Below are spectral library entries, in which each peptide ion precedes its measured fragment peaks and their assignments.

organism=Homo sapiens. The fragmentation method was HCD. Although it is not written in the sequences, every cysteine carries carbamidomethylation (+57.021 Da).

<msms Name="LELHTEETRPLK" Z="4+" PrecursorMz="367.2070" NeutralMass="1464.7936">
<mz>445.5768 215.1407 110.0724 307.7051 370.8712 487.2727 129.1034 546.7976 555.8026 130.0874 147.1140 439.9070 364.8678 439.5733 482.7499 594.8091 743.4462 251.1522 408.5657 362.1856 451.5806 197.1298 402.5630 489.7388 614.4033 380.1957 580.8120 603.8140 203.1042 243.1362 827.4321 231.0990 538.2681 592.2758 239.1153 357.2523 468.2961 436.7488 459.7473 799.4345</mz>
<intensity>100 84 70 65 64 62 48 44 41 41 38 33 32 32 31 31 30 29 26 21 20 20 20 19 18 18 18 17 17 16 15 14 14 14 14 14 13 13 13 13</intensity>
<assignment>"" "a_2" "immonium H" "y_5++" "y_9+++" "y_8++" "y_1-H2O" "y_9-H2O++" "y_9++" "y_1-NH3" "y_1" "" "" "" "" "b_10-H2O++" "y_6" "LH internal" "y_10+++" "b_6++" "y_11+++" "" "" "" "y_5" "ELH internal" "" "b_10++" "TE-CO internal" "b_2" "" "TE internal" "" "" "HT internal" "y_3" "TRPL internal" "y_7++" "" ""</assignment>
</msms>
How sure: 99%

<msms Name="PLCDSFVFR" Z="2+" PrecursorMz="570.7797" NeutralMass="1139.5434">
<mz>930.4134 183.1492 1043.4978 655.3559 770.3825 211.1441 175.1189 120.0807 305.1609 568.3237 371.1756 133.0431 492.1552 363.0964 322.1876 326.1456 421.2554 276.0651 129.1018 609.2332 147.1125 913.3874 510.1657 110.0708 425.2138 136.0753 1026.4749 130.0860 753.3607 274.1223 131.1174 646.3174 912.4074 235.1075 517.2747 486.2010 280.1667 158.0927 298.1408 1053.4792</mz>
<intensity>100 84 56 47 37 20 18 8 8 7 7 6 6 6 6 5 5 4 4 4 4 4 3 3 3 3 3 3 3 3 3 3 3 2 2 2 2 2 2 2</intensity>
<assignment>"y_7" "a_2" "y_8" "y_5" "y_6" "b_2" "y_1" "immonium F" "y_2-NH3" "y_4" "b_3" "immonium C(cam)" "" "CDS internal" "y_2" "" "y_3" "CD internal" "" "" "" "y_7-NH3" "CDSF internal" "" "" "" "y_8-NH3" "" "y_6-NH3" "LC internal" "" "" "y_7-H2O" "SF internal" "" "b_4" "" "y_1-NH3" "" ""</assignment>
</msms>
How sure: 99%

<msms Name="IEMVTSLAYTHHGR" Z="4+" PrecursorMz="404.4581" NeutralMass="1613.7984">
<mz>421.2083 369.2005 607.3082 243.1343 506.2614 253.6340 385.6892 136.0761 304.1575 557.8160 374.1754 173.1294 770.3721 232.1409 207.1135 201.1241 129.1029 215.1393 412.2018 110.0721 841.4103 553.7798 521.2679 477.7499 443.1981 313.0253 175.1196 187.1444 157.1344 120.0816 440.7820 314.1557 203.1215 442.7888 284.0103 147.1129 384.1862 233.0955 643.3186 185.1290</mz>
<intensity>100 69 67 60 54 46 45 45 42 37 34 31 30 26 26 25 24 23 23 22 20 19 18 18 17 17 14 9 9 9 8 8 8 8 7 7 7 6 6 6</intensity>
<assignment>"y_7++" "y_3" "y_5" "b_2" "y_4" "y_4++" "y_6++" "immonium Y" "y_5++" "" "b_3" "VT-CO internal" "y_6" "y_2" "" "VT internal" "" "a_2" "y_7-H2O++" "immonium H" "y_7" "" "y_9++" "y_8++" "" "" "y_1" "" "LA-CO internal" "" "" "" "" "" "" "" "" "" "b_6-H2O" "LA internal"</assignment>
</msms>
How sure: 99%

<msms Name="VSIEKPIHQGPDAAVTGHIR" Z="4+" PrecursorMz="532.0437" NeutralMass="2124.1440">
<mz>583.3322 482.2846 129.1027 173.1290 682.4008 240.1348 292.1697 784.9210 110.0719 753.4372 159.1131 175.1193 686.8650 651.3475 187.1082 201.1238 679.8505 1093.5781 722.3843 676.3701 824.4750 241.6460 602.3136 213.1348 282.1819 341.7040 288.2039 136.0760 672.8552 425.2623 848.9661 566.3067 676.0326 222.9824 887.4374 913.4871 243.1341 601.8127 215.1397 1036.5582</mz>
<intensity>100 48 42 38 32 23 23 23 22 19 19 19 18 17 16 16 14 14 14 12 11 11 11 11 11 10 10 10 9 9 9 9 9 8 8 8 7 7 7 7</intensity>
<assignment>"y_5" "y_4" "" "SI-CO internal" "y_6" "" "y_5++" "y_15++" "immonium H" "y_7" "a_2" "y_1" "b_13++" "b_12++" "b_2" "SI internal" "y_13++" "y_11" "b_14++" "y_19+++ isotope" "y_8" "y_4++" "y_12-H2O++" "y_3++" "b_3-H2O" "y_6++" "y_2" "" "" "y_3" "y_16++" "" "y_19+++" "" "" "y_17++" "IE internal" "" "IE-CO internal" "y_10"</assignment>
</msms>
How sure: 99%